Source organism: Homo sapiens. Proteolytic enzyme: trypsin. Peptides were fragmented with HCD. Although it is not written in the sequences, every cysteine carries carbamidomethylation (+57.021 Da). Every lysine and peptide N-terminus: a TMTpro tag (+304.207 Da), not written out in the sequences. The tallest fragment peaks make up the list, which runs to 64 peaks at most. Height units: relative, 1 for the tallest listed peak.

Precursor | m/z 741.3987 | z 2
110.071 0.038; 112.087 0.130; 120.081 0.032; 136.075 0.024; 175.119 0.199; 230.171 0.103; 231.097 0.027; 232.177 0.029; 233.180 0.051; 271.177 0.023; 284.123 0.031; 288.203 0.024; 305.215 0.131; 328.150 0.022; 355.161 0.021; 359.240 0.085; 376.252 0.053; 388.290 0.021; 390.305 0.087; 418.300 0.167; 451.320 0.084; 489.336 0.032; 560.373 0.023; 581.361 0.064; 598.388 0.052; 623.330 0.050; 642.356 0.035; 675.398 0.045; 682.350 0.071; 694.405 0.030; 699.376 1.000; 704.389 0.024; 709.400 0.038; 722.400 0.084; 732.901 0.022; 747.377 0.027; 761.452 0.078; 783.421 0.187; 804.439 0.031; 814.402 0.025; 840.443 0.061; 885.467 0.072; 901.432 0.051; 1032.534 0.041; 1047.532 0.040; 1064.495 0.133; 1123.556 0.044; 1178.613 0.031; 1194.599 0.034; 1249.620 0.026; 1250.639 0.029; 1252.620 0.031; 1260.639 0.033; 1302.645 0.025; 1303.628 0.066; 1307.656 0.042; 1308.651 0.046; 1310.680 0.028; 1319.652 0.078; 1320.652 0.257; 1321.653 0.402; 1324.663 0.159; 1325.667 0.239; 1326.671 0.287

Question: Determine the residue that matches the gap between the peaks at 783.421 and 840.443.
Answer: Difference 57.022, in line with glycine (G) (residue mass 57.021).

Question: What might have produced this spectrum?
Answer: IYSDGPGEALR
Reliability: 0.99
Could also be: none found

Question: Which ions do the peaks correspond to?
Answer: 699.376 y7; 175.119 y1; 783.421 b4; 418.300 b1; 1064.495 y10; 305.215 whole tag; 112.087 R-NH3 immonium; 390.305 a1; 359.240 y3; 682.350 y7-NH3; 581.361 b2; 840.443 b5; 901.432 y9; 1123.556 b8; 642.356 y6; 1194.599 b9; 284.123 internal PGE; 814.402 y8; 136.075 Y immonium; 288.203 y2; 271.177 y2-NH3; 355.161 internal PGEA

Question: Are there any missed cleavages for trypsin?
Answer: There are none.